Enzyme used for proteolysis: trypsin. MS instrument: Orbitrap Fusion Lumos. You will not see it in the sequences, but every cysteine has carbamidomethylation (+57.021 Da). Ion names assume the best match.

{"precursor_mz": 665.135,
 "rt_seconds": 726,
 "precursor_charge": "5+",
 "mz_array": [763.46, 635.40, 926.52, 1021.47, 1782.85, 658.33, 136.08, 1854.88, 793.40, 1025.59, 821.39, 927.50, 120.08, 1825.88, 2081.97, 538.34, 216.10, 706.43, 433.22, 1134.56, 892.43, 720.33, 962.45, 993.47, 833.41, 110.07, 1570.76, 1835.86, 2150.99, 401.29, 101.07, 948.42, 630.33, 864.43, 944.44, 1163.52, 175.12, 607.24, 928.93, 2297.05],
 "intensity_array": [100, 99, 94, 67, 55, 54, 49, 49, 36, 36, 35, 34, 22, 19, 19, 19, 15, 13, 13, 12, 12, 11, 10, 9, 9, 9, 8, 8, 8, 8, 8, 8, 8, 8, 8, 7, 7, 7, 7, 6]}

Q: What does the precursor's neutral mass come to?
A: 3320.639 Da, the result of (m/z minus 1.00728) times 5.

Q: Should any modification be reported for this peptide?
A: No modifications to list.

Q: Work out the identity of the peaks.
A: y1 +R at 175.12; y3 +LL at 401.29; y4 +H at 538.34; y5 +P at 635.40; y6 +A at 706.43; y7 +G at 763.46; y8 +Y at 926.52; y9 +V at 1025.59; b3 +FER at 433.22; b5 +PQ at 658.33; b6 +Y at 821.39; b7 +A at 892.43; b8 +E at 1021.47; b9 +I at 1134.56; b13 at 1570.76; b15 +PD at 1782.85; b18 +APM at 2081.97; b20 +SQ at 2297.05; b16-H2O at 1835.86; b19-H2O at 2150.99; a5 at 630.33; a6 at 793.40; a7 at 864.43; a8 at 993.47; int SQ at 216.10; Imm-Q at 101.07; Imm-H at 110.07; Imm-F at 120.08; Imm-Y at 136.08

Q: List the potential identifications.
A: FERPQYAEILADHPDAPMSQVYGAPHLLR 99%

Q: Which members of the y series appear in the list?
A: y1, y3, y4, y5, y6, y7, y8 and y9.